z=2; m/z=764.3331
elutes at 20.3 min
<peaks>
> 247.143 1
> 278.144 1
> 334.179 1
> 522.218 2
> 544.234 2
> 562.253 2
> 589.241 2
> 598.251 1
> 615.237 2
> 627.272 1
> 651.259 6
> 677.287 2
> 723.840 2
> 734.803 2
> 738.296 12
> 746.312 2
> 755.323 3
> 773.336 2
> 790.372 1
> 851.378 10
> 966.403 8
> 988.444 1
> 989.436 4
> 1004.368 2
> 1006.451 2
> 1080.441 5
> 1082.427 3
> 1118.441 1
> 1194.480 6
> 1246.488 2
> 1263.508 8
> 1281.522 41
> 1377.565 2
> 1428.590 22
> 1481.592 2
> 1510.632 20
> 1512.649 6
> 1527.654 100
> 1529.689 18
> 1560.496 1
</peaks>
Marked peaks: 1527.654 precursor; 1281.522 y11; 1428.590 y12; 738.296 y6; 851.378 y7; 966.403 y8; 1263.508 y11-H2O; 651.259 y5; 1194.480 y10; 1080.441 y9; 755.323 precursor-H2O²⁺; 522.218 y4; 677.287 b6; 1006.451 b9; 773.336 b7-NH3; 562.253 b5; 589.241 y10-NH3²⁺; 790.372 b7; 334.179 b3; 247.143 b2; 988.444 b9-H2O
First choice: VFSNNDLSEEDMK [99%]
Chemical formula: C63H98N16O26S
Mass error: -2.8 ppm
Share of listed intensity explained: 77%
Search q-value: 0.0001
Protein's organism: Periconia digitata
Precursor neutral mass: 1526.652 Da
Peptide ends: one end was not made by the enzyme
Stretches of unproven order: E10-K13

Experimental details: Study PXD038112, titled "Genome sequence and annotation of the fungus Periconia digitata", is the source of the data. Organism: Periconia digitata. Conditions of this sample: strain: Y3 (CNCM I-4278); material: mycelium. The digest was prepared with trypsin. Which instrument? timsTOF Pro.